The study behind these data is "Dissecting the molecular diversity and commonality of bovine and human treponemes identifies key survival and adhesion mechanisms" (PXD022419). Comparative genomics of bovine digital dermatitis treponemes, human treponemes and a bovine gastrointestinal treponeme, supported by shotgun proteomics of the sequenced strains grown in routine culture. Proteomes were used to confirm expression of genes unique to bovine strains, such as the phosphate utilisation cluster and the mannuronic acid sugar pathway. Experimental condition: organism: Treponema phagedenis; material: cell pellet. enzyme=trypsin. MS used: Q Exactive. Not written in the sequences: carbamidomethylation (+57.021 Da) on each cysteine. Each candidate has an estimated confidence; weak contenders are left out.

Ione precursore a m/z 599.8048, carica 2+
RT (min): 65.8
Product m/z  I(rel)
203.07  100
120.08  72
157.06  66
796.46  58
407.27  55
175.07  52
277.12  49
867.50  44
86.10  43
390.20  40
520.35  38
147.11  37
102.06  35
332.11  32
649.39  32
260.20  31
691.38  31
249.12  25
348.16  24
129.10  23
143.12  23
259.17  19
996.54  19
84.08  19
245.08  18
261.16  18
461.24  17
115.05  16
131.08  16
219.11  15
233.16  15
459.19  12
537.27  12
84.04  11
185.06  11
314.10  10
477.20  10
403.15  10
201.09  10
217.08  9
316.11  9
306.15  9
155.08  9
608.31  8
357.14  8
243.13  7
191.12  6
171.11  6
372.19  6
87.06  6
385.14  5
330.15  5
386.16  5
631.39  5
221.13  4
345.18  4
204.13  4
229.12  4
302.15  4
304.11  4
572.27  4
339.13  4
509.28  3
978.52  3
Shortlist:
#1 SDEAFEIFLK [very strong, 99%]
Molecular formula: C56H83N11O18
Theoretical neutral mass: 1197.5918 Da
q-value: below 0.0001
Source protein: Uncharacterized protein (FUT82_06750, A0A0B7GW28)
Residues: 397-406
Stretches of unproven order: S1-D2
Identified fragments:
84.04	Imm-E-H2O
84.08	Imm-K-NH3
86.10	Imm-L/I
102.06	Imm-E
120.08	Imm-F
129.10	y1-H2O
147.11	y1
175.07	a2
185.06	b2-H2O
191.12	int(AF-CO)
201.09	int(EA)
203.07	b2
217.08	int(DE-CO)
219.11	int(AF)
233.16	int(IF-CO)
243.13	int(EI)
245.08	int(DE)
249.12	int(FE-CO)
260.20	y2
261.16	int(IF)
277.12	int(FE)
304.11	a3
314.10	b3-H2O
316.11	int(DEA)
330.15	int(EAF-H2O)
332.11	b3
348.16	int(EAF)
372.19	int(FEI-H2O)
385.14	b4-H2O
390.20	int(FEI)
403.15	b4
407.27	y3
461.24	int(AFEI)
477.20	int(EAFE)
520.35	y4
537.27	int(FEIF)
631.39	y5-H2O
649.39	y5
796.46	y6
867.50	y7
978.52	y8-H2O
996.54	y8